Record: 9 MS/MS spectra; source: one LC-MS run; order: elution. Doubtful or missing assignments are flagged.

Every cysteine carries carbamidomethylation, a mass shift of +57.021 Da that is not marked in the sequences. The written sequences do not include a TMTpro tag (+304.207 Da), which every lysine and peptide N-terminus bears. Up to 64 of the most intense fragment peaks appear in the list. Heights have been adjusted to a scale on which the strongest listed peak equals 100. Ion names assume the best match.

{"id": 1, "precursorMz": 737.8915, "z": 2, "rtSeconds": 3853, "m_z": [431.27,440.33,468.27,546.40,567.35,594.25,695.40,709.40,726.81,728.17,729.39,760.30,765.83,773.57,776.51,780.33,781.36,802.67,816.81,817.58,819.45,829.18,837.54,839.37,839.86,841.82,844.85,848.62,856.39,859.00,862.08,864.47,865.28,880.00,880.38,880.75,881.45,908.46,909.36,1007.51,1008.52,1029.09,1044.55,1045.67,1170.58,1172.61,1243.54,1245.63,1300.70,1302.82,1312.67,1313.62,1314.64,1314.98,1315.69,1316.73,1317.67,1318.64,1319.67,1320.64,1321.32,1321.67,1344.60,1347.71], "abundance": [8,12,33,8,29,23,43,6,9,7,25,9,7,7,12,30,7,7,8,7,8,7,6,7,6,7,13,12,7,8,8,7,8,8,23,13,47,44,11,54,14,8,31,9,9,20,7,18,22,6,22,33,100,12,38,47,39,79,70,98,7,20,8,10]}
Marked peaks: 431.27 = y3, 440.33 = a1, 468.27 = b1, 567.35 = b2, 594.25 = y4, 695.40 = b3, 780.33 = y5, 781.36 = y5 13C, 864.47 = b4-NH3, 881.45 = b4, 908.46 = y6, 909.36 = y6 13C, 1007.51 = y7, 1008.52 = y7 13C, 1044.55 = b5, 1045.67 = b5 13C, 1172.61 = b6, 1300.70 = b7
First choice: YVQWYQQR
Certainty: 99%

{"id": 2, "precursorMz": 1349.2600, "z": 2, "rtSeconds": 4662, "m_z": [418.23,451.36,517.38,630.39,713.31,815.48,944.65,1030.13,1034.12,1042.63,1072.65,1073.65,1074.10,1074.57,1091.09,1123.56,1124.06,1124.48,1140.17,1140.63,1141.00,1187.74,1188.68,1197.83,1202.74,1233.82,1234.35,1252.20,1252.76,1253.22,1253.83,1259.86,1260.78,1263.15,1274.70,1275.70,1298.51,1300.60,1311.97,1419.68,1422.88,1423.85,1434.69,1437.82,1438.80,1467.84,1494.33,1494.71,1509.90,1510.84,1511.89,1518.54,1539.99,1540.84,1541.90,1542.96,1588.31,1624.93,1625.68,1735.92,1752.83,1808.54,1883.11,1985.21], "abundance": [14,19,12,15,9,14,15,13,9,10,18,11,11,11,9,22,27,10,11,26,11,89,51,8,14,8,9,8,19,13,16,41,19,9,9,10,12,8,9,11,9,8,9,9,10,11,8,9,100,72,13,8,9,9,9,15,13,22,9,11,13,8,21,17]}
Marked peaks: 418.23 = b1, 451.36 = y1, 517.38 = b2, 630.39 = b3, 713.31 = y3, 815.48 = b5, 944.65 = b6, 1034.12 = y13 2+, 1072.65 = b7, 1073.65 = b7 13C, 1140.17 = y15 2+, 1187.74 = b8, 1188.68 = b8 13C, 1202.74 = y5, 1259.86 = y6, 1260.78 = y6 13C, 1274.70 = b9, 1419.68 = b10-H2O, 1422.88 = y7, 1423.85 = y7 13C, 1437.82 = b10, 1494.71 = b11, 1509.90 = y8, 1510.84 = y8 13C, 1624.93 = y9, 1735.92 = y10-NH3, 1752.83 = y10
First choice: IVLGQEQDSYGGKFDK selected as M+1
Certainty: 99%
From protein: Pentraxin family member (APCS, F7H1V9)
Location: 150-165
Species: Macaca mulatta

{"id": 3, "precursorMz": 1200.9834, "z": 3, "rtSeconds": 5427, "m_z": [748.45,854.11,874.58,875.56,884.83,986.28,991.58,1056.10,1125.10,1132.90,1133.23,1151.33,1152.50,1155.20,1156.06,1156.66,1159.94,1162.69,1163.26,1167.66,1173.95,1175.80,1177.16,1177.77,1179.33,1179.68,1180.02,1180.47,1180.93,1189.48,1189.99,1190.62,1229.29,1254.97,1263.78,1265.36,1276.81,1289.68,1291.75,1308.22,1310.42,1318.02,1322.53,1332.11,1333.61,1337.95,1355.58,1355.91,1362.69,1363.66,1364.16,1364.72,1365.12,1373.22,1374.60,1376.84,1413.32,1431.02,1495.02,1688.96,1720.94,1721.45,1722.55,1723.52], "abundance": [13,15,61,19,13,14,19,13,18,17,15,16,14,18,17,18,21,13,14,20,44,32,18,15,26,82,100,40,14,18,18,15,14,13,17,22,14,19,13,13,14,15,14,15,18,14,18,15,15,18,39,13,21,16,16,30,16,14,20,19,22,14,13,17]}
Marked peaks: none made
First choice: unidentified

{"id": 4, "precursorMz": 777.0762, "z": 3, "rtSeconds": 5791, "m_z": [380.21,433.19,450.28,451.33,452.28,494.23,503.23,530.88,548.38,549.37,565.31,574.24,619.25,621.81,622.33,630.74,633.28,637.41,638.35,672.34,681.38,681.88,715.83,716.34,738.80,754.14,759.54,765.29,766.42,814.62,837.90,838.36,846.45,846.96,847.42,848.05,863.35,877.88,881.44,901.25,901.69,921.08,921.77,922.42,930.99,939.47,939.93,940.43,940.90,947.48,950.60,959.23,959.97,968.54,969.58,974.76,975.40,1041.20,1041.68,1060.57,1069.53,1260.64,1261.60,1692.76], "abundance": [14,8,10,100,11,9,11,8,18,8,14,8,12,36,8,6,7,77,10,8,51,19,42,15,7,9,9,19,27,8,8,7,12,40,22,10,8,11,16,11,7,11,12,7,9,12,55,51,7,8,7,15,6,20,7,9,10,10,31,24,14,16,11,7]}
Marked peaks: 451.33 = y1, 452.28 = y1 13C, 530.88 = b7 2+, 565.31 = b8-H2O 2+, 574.24 = b8 2+, 621.81 = b9-H2O 2+, 630.74 = b9 2+, 637.41 = y2, 638.35 = y2 13C, 672.34 = b10-H2O 2+, 681.38 = b10 2+, 715.83 = b11-H2O 2+, 766.42 = y3, 837.90 = b13-H2O 2+, 846.96 = b13 2+, 881.44 = y4, 922.42 = y14-H2O 2+, 930.99 = b14-H2O 2+, 939.93 = b14 2+, 947.48 = b6, 950.60 = y5-H2O, 968.54 = y5, 969.58 = y5 13C, 1060.57 = b7, 1069.53 = y6, 1260.64 = b9, 1261.60 = b9 13C, 1692.76 = b13
First choice: YAASSYLSLTSDQ[Deamidated]WK
Certainty: 95%

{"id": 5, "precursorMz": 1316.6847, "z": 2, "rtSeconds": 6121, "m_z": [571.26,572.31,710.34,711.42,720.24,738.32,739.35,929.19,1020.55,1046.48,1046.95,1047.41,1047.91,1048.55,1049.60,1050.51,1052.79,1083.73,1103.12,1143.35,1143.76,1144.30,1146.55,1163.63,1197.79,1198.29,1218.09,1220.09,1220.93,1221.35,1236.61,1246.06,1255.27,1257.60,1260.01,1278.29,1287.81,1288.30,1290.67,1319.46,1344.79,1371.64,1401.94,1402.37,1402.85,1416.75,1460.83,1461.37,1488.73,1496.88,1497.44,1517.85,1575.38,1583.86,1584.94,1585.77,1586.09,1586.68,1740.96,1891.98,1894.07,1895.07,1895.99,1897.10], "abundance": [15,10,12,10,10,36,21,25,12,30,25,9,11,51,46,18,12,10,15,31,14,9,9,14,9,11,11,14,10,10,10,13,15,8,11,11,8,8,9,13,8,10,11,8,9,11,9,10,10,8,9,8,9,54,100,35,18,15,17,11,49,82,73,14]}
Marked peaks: 571.26 = y5, 710.34 = a3, 738.32 = b3, 739.35 = b3 13C, 1020.55 = a7, 1048.55 = b7, 1257.60 = y11, 1344.79 = y12, 1583.86 = y15, 1894.07 = y19
First choice: CSWPGGVPAASLQFQGLPEGIR selected as M+1
Certainty: 35%

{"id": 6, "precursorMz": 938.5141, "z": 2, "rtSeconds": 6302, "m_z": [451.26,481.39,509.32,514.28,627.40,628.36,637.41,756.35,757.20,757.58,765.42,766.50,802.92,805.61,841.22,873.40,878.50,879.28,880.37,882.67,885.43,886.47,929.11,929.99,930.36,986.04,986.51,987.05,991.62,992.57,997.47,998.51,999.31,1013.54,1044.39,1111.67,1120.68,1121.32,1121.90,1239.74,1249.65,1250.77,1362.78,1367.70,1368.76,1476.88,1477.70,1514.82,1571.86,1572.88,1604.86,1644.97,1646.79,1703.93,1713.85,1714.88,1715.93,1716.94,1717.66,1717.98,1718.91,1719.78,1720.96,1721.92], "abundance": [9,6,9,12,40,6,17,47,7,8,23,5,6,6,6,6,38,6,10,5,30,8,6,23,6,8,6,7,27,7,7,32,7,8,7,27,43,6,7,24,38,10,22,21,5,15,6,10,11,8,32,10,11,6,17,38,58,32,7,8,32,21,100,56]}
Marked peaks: 481.39 = a2, 509.32 = b2, 514.28 = y4, 627.40 = y5, 628.36 = y5 13C, 637.41 = b3, 756.35 = y6, 757.20 = y6 13C, 765.42 = b4, 766.50 = b4 13C, 878.50 = b5, 885.43 = y7, 886.47 = y7 13C, 991.62 = b6, 992.57 = b6 13C, 998.51 = y8, 999.31 = y8 13C, 1111.67 = y9, 1120.68 = b7, 1239.74 = y10, 1249.65 = b8, 1250.77 = b8 13C, 1362.78 = b9, 1367.70 = y11, 1368.76 = y11 13C, 1476.88 = b10, 1477.70 = b10 13C, 1514.82 = y12, 1604.86 = b11
First choice: GFQQLLQ[Deamidated]ELNQPR
Certainty: 99%

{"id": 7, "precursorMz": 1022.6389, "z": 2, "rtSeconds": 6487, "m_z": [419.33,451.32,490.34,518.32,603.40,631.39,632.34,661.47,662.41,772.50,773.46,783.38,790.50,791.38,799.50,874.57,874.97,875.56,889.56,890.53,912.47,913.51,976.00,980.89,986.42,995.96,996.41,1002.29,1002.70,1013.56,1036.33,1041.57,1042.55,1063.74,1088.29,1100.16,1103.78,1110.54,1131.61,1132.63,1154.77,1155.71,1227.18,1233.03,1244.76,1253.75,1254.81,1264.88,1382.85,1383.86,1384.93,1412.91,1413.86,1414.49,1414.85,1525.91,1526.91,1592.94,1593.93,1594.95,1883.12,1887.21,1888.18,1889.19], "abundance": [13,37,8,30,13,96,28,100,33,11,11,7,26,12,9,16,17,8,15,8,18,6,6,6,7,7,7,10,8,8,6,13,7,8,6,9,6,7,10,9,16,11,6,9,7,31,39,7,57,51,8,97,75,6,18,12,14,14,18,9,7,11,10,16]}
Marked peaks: 419.33 = b1, 451.32 = y1, 490.34 = a2, 518.32 = b2, 603.40 = a3, 631.39 = b3, 632.34 = b3 13C, 661.47 = y3, 662.41 = y3 13C, 772.50 = y4-H2O, 790.50 = y4, 791.38 = y4 13C, 799.50 = b5, 889.56 = y5, 890.53 = y5 13C, 912.47 = b6, 913.51 = b6 13C, 1002.70 = y6, 1041.57 = b7, 1042.55 = b7 13C, 1131.61 = y7, 1154.77 = b8, 1155.71 = b8 13C, 1244.76 = y8, 1253.75 = b9, 1382.85 = b10, 1383.86 = b10 13C, 1412.91 = y10, 1413.86 = y10 13C, 1525.91 = y11, 1526.91 = y11 13C, 1592.94 = b12
First choice: NVIPALELVEPIK selected as M+1
Certainty: 99%

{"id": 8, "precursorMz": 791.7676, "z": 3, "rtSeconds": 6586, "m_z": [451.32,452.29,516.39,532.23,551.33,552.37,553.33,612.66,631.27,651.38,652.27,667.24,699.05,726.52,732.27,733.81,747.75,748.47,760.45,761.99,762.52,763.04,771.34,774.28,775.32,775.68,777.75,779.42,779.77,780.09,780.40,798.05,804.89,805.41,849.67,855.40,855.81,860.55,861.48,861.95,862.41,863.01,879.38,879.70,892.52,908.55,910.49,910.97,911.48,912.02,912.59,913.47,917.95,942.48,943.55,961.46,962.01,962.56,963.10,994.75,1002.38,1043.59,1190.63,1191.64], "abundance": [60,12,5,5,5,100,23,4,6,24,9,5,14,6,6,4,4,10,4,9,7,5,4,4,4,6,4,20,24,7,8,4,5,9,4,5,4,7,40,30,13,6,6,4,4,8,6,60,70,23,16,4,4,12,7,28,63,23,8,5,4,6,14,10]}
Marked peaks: 451.32 = y1, 551.33 = b2, 552.37 = y2, 553.33 = y2 13C, 651.38 = y3, 652.27 = y3 13C, 804.89 = b11 2+, 861.48 = b12 2+, 910.97 = b13 2+, 942.48 = b5, 943.55 = b5 13C, 961.46 = b14 2+ or y14 2+, 1043.59 = b6, 1190.63 = b7, 1191.64 = b7 13C
First choice: FVEYVTFSTDDLVTK selected as M+1
Certainty: 99%

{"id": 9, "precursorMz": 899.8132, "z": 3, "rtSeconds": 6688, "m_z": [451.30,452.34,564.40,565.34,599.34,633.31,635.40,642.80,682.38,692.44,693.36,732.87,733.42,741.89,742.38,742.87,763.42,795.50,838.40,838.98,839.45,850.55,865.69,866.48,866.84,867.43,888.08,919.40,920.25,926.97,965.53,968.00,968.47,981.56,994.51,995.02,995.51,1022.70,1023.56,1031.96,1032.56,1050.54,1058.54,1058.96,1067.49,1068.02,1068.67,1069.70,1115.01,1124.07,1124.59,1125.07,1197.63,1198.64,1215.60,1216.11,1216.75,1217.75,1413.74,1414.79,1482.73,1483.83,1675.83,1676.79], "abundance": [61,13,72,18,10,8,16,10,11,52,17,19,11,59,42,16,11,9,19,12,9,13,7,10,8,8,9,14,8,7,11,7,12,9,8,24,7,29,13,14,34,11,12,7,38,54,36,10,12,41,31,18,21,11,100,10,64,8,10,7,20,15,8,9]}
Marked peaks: 451.30 = y1, 452.34 = y1 13C, 564.40 = y2, 565.34 = y2 13C, 635.40 = y3, 642.80 = y10 2+, 682.38 = b3, 692.44 = y4, 732.87 = y12-H2O 2+, 741.89 = y12 2+, 763.42 = y5, 795.50 = b4, 838.40 = b12 2+, 850.55 = y6, 866.48 = b5, 866.84 = b13 2+, 965.53 = y7, 968.47 = b15 2+, 981.56 = b6, 994.51 = b16-H2O 2+, 1022.70 = y8, 1023.56 = y8 13C, 1031.96 = b17 2+, 1050.54 = b7-H2O, 1058.54 = b18-H2O 2+, 1067.49 = b18 2+, 1115.01 = b19-H2O 2+, 1124.07 = b19 2+, 1197.63 = b8-H2O, 1198.64 = b8-H2O 13C, 1215.60 = b8, 1413.74 = b10, 1414.79 = b10 13C, 1482.73 = y12, 1483.83 = y12 13C, 1675.83 = b12, 1676.79 = b12 13C
First choice: TLYLADSFPTN[Deamidated]FGDSAGALK
Certainty: 95%

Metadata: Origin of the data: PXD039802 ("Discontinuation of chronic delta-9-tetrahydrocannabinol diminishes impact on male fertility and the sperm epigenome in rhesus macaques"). The sample was taken from Macaca mulatta. Seminal fluid proteins digested on S-Trap micro with trypsin, labelled with TMTpro 18-plex in two plexes with pooled references; 2D reversed-phase fractionation (20 fractions), 140-min LC, Orbitrap Fusion SPS-MS3. Recorded for this sample: run type: fraction series; material: seminal fluid; mixed conditions: pre-THC, moderate THC, heavy THC and post-discontinuation samples plus pooled reference. Digestion of the proteins employed trypsin. Instrument used: Orbitrap Fusion. Fragments were measured at unit resolution, so match them within 0.5 m/z.